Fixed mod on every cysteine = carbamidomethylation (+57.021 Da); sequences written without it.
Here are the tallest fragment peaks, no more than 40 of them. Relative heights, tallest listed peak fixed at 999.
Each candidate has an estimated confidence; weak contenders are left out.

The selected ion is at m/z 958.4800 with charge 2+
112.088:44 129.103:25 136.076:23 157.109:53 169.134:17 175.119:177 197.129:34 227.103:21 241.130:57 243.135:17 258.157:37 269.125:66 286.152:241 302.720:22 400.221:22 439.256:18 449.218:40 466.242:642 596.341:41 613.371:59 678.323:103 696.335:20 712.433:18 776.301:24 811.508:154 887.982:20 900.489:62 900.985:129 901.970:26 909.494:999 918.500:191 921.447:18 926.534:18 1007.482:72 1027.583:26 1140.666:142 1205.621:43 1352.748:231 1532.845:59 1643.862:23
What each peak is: 112.088 imm R-NH3, 157.109 y1-H2O, 169.134 int. VP-CO, 175.119 y1, 197.129 int. VP, 227.103 int. EP, 243.135 int. IE, 258.157 a2, 269.125 b2-NH3, 286.152 b2, 400.221 y3-NH3, 439.256 int. PVIE, 466.242 b4-H3PO4, 596.341 y5-NH3, 613.371 y5, 678.323 b6-H3PO4, 712.433 y6, 776.301 b6, 811.508 y7, 909.494 p-H3PO4++, 926.534 y8, 1007.482 b9-H3PO4, 1027.583 y9, 1140.666 y10, 1205.621 b11-H3PO4, 1352.748 y12, 1532.845 y14-H3PO4, 1643.862 b15-H3PO4
Best hit: REPT(ph)PDLTDVVPVIER
Confidence: secure, 99%
Modifications: phosphorylation on T4; Chemical formula: C80H135N22O30P; Calculated mass: 1914.9452 Da; Explained intensity: 84%; Bond coverage: 9 of 15

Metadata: organism=Neurospora crassa. Sample conditions: strain: FGSC 2489; genotype: wild type; medium: Vogel's salts, pre-grown on 2% sucrose; treatment: cellobiose; dose: 0.5%; time: 2 minute; extract: IMAC phosphopeptide enrichment. Proteins were subjected to digestion with trypsin. MS used: Q Exactive.